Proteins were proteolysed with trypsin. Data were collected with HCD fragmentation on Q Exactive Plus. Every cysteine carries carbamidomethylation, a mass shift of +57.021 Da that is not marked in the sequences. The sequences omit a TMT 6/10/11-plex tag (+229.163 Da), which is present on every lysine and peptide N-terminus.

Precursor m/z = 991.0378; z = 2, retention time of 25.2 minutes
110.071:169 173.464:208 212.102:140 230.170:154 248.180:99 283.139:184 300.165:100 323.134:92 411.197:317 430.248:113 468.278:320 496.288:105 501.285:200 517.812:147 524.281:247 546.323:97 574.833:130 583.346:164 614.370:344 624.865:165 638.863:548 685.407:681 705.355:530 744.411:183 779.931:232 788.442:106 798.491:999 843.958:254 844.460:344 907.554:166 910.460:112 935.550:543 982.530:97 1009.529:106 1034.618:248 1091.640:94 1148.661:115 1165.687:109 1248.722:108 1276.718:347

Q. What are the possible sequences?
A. AEAIALHVGGQPGGAQLY
Confidence: firm
Other candidates: none close

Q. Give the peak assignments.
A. y7 at 705.355; b2 at 430.248; b3 at 501.285; b4 at 614.370; b5 at 685.407; b6 at 798.491; b7 at 935.550; b8 at 1034.618; b9 at 1091.640; b9^2+ at 546.323; b10 at 1148.661; b10^2+ at 574.833; b11 at 1276.718; b11^2+ at 638.863; b14^2+ at 744.411; b15^2+ at 779.931; b16^2+ at 843.958; a7 at 907.554; a11 at 1248.722; parent-NH3^2+ at 982.530; internal PGG at 212.102; internal GQP at 283.139; internal PGGAQ at 411.197; internal PGGAQL at 524.281; imm(H) at 110.071; intact tag at 230.170; b16^2+ isotope at 844.460

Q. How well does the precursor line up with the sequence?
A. That is an error of -1.1 ppm, since the calculated m/z is 991.0389.

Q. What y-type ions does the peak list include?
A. y7.

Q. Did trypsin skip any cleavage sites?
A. Zero missed sites.